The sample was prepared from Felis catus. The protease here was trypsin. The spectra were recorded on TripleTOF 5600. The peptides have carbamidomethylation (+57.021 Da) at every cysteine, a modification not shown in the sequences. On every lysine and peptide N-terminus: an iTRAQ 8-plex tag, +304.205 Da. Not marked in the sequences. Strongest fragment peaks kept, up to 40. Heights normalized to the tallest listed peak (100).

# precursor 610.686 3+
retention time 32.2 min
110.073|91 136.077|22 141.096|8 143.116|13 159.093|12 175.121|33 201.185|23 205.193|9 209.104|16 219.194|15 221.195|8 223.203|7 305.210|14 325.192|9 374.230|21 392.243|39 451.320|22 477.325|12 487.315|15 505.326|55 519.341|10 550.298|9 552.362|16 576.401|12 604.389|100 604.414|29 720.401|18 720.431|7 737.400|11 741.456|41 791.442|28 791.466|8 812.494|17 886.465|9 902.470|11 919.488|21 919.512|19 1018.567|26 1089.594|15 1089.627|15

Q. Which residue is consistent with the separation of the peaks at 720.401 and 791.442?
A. The gap equals 71.041 and corresponds to alanine (A), which has a residue mass of 71.037.

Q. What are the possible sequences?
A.
1) SIVHAVQAGIFVER: high, 99%

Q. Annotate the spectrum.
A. immonium H at 110.073, y1 at 175.121, HA internal at 209.104, intact tag at 305.210, b1 at 392.243, a2 at 477.325, b2-18 at 487.315, b2 at 505.326, y4 at 550.298, a3 at 576.401, b3 at 604.389, y6 at 720.401, b4 at 741.456, y7 at 791.442, b5 at 812.494, y8-17 at 902.470, y8 at 919.488, y9 at 1018.567, y10 at 1089.594

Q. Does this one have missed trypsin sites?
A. Zero missed sites.

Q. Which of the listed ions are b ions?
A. b1, b2, b3, b4 and b5.

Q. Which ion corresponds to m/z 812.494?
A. The annotation at m/z 812.494 is b5, which stands for the first 5 residues (SIVHA), charge 1+.

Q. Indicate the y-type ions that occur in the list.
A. y1, y4, y6, y7, y8, y9 and y10.